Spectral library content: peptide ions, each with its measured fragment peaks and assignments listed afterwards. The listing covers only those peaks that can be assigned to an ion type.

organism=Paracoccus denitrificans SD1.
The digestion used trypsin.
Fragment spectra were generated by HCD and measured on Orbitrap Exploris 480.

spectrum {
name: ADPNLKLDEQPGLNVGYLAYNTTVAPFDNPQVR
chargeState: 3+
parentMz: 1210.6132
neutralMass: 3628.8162
(325.187 36)[int PNL] (382.208 72)[int PGLN] (453.280 48)[int PNLK] (481.276 69)[int PGLNV] (486.749 57)[y8^2] (499.298 145)[y4] (511.250 93)[b5] (522.269 40)[y9^2] (613.341 267)[y5] (681.391 36)[int PNLKLD]
(728.372 50)[y6] (752.428 47)[b7] (753.382 30)[b14^2] (802.915 75)[b15^2] (867.457 52)[b8] (875.438 33)[y7] (912.968 37)[b17^2] (969.497 35)[b18^2] (972.489 1000)[y8] (996.501 83)[b9]
(1005.024 31)[b19^2] (1013.516 28)[y18^2] (1043.526 818)[y9] (1107.544 55)[b10-NH3] (1124.557 228)[b10] (1142.594 271)[y10] (1243.643 221)[y11] (1253.636 33)[y23^2] (1344.690 159)[y12] (1391.717 60)[b13]
(1440.722 28)[y13-H2O] (1441.719 55)[y13-NH3] (1458.734 216)[y13] (1505.756 44)[b14] (1621.799 187)[y14] (1661.840 30)[b16] (1675.805 35)[y15-NH3] (1692.834 154)[y15] (1805.926 48)[y16] (1824.923 36)[b17]
(1937.999 29)[b18] (1938.994 41)[b18 isotope] (2009.030 64)[b19] (2026.017 62)[y18]
}
Confidence: 99%

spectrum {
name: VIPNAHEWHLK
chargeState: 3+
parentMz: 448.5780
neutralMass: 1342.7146
(110.072 531)[imm(H)] (129.102 127)[y1-H2O] (130.086 73)[y1-NH3] (147.113 137)[y1] (159.091 96)[imm(W)] (185.165 1000)[a2] (213.160 230)[b2] (260.197 132)[y2] (283.140 81)[int PNA] (377.862 91)[y9^3]
(397.255 71)[y3] (460.739 57)[y7^2] (517.762 135)[y8^2] (557.282 76)[y9-H2O^2] (566.288 723)[y9^2] (583.336 74)[y4] (712.376 85)[y5] (849.436 109)[y6] (920.475 101)[y7] (1034.517 60)[y8]
}
Confidence: 99%

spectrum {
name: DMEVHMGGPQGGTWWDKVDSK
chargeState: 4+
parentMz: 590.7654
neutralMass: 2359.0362
(215.102 158)[int VD] (216.134 113)[y2-H2O] (219.080 1000)[a2] (226.118 56)[int PQ] (234.145 841)[y2] (237.134 56)[int VH] (247.075 229)[b2] (343.198 58)[int DKV] (348.165 61)[int EVH-H2O] (349.172 166)[y3]
(366.176 292)[int EVH] (376.114 57)[b3] (383.148 49)[int HMGG] (448.246 68)[y4] (458.221 51)[int DKVD] (501.912 59)[y13^3] (576.335 137)[y5] (612.244 51)[b5] (629.292 59)[y17^3] (639.810 244)[y11^2]
(691.364 240)[y6] (695.325 177)[y12-NH3^2] (800.877 56)[y15-NH3^2] (809.383 154)[y15^2] (857.328 211)[b8] (865.907 44)[y16-H2O^2] (874.904 160)[y16^2] (877.446 386)[y7] (1063.522 126)[y8] (1221.579 47)[y10]
(1278.600 45)[y11] (1279.606 50)[y11 isotope]
}
Confidence: 99%

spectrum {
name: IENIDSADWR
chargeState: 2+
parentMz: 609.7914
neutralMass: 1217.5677
(86.097 1000)[imm(L/I)] (87.056 62)[imm(N)] (102.055 70)[imm(E)] (159.077 29)[int SA] (175.119 152)[y1] (215.139 438)[a2] (226.081 27)[int EN-H2O] (243.134 320)[b2] (244.093 81)[int EN] (274.102 120)[int DSA]
(357.177 187)[b3] (361.198 513)[y2] (387.186 47)[int IDSA] (476.225 58)[y3] (634.294 198)[y5] (749.320 404)[y6] (862.404 121)[y7] (959.419 28)[y8-NH3] (976.447 359)[y8] (1105.485 120)[y9]
}
Confidence: 99%

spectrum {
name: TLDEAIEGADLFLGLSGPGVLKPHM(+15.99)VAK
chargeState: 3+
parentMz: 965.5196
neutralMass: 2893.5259
(215.139 581)[b2] (229.118 236)[int LD] (245.077 342)[int DE] (300.156 132)[int IEG] (316.113 911)[int DEA] (330.166 475)[b3] (358.163 138)[int LDE] (429.195 262)[int LDEA] (441.199 142)[b4-H2O] (459.208 270)[b4]
(512.235 585)[b5-H2O] (530.248 642)[b5] (625.319 219)[b6-H2O] (634.370 190)[y6-CH4SO] (643.327 215)[b6] (698.366 633)[y6] (810.463 239)[y16^2] (884.006 135)[y17^2] (939.544 136)[y8] (940.539 231)[y18^2]
(998.051 202)[y19^2] (1033.577 149)[y20^2] (1062.087 806)[y21^2] (1094.616 320)[y22-CH4SO^2] (1117.610 225)[y22-H2O^2] (1126.609 1000)[y22^2] (1183.160 477)[y23^2] (1183.651 773)[y23^2 isotope] (1192.685 209)[y11] (1218.676 291)[y24^2]
(1249.720 335)[y12] (1272.749 155)[y13-CH4SO] (1283.196 145)[y25^2] (1336.744 422)[y13] (1340.704 373)[y26^2] (1442.849 214)[y15-CH4SO] (1488.814 206)[y15-H2O] (1506.852 480)[y15] (1619.940 164)[y16]
}
Confidence: 99%